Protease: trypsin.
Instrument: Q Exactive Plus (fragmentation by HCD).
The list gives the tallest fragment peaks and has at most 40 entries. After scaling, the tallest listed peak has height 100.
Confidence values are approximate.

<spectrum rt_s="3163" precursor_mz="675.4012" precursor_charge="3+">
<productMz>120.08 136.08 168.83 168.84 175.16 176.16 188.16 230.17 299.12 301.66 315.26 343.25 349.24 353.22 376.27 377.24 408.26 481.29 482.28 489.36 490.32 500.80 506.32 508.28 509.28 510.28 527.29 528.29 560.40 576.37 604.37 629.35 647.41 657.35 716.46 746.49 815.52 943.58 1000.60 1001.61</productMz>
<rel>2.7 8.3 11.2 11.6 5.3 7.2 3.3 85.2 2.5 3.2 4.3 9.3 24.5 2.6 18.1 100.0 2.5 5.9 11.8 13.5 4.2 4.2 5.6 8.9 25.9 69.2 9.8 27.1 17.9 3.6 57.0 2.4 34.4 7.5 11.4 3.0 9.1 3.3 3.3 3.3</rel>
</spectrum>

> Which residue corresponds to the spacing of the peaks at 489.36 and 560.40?
The separation is 71.04, consistent with alanine (A) at residue mass 71.04.

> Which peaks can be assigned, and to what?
{"376.27": "y1", "489.36": "y2", "560.40": "y3", "746.49": "y5", "343.25": "b1", "506.32": "b2", "716.46": "b4", "815.52": "b5", "943.58": "b6", "1000.60": "b7", "315.26": "a1", "136.08": "imm Y", "230.17": "whole tag", "1001.61": "b7 iso1"}

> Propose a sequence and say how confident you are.
1) [TMT6plex]-LYPLVQGYDSVALK[TMT6plex] (confidence 0.99)